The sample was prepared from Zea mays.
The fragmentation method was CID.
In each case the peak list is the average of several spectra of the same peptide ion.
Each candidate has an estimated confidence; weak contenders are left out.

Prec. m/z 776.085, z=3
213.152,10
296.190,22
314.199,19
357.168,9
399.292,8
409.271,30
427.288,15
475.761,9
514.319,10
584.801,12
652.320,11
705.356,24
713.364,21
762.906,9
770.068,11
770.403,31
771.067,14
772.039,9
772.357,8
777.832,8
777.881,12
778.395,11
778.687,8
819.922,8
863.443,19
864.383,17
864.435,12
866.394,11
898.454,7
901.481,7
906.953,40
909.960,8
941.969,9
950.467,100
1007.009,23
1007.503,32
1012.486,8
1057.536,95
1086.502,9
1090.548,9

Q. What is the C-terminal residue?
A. Lysine, i.e. K.

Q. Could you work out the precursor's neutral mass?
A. Result 2325.233 Da; calc: (m/z − 1.00728) × 3.

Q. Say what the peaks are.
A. y10 (1012.486) | y11++ +R (584.801) | y14++ +GSL (713.364) | y15++ +V (762.906) | y16++ +N (819.922) | y17++ +S (863.443) | y18++ +S (906.953) | y19++ +S (950.467) | y20++ +L (1007.009) | y21++ +T (1057.536) | y21+++ (705.356) | b2 +IV (213.152) | b3 +T (314.199) | b4 +L (427.288) | b5 +S (514.319) | b9 (901.481) | b22++ (1090.548) | y19-NH3++ (941.969) | b3-H2O (296.190) | b4-H2O (409.271) | a4 (399.292) | precursor-H2O+++ (770.068) | precursor-NH3+++ (770.403) | y20++ 13C (1007.503)

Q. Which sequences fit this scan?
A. IVTLSSSNVGSLRPGYGAYVASK
Conf.: confident